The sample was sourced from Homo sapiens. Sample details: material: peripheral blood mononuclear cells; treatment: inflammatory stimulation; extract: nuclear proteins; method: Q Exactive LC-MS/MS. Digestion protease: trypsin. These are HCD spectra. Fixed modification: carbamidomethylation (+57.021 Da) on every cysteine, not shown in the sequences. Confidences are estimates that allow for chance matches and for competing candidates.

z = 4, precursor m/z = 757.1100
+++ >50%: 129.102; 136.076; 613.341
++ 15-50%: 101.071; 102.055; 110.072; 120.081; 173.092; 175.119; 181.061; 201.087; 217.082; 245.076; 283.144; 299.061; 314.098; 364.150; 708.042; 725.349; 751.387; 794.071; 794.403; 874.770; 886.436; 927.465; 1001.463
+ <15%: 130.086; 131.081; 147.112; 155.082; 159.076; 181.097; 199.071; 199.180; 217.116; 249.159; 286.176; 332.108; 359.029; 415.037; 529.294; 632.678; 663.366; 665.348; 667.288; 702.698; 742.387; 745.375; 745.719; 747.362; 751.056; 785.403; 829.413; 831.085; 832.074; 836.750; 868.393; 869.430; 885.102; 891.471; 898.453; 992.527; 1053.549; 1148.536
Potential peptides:
1. DESAN[Deamidated]QEEPEARVPAQSESVRRPWEK, probability 0.50
2. DESANQ[Deamidated]EEPEARVPAQSESVRRPWEK, probability 0.30
3. DESANQEEPEARVPAQSESVRRPWEK with an M+1 precursor, probability 0.05
4. something else, probability 0.15
From protein: Vasodilator-stimulated phosphoprotein (VASP, P50552)
Position in protein: 287-312
Taxon: Homo sapiens
Neutral mass: 3024.411 Da
Annotated peaks (best match): 101.071: Q immonium | 102.055: E immonium | 129.102: y(1)-18 | 130.086: y(1)-17 | 147.112: y(1) | 217.082: a(2) | 245.076: b(2) | 314.098: b(3)-18 | 332.108: b(3) | 529.294: y(8)^2 | 632.678: y(16)^3 | 708.042: y(18)^3 | 751.056: y(19)^3 | 751.387: y(19)^3 isotope | 785.403: y(13)^2 | 794.071: y(20)^3 | 794.403: y(20)^3 isotope | 836.750: y(21)^3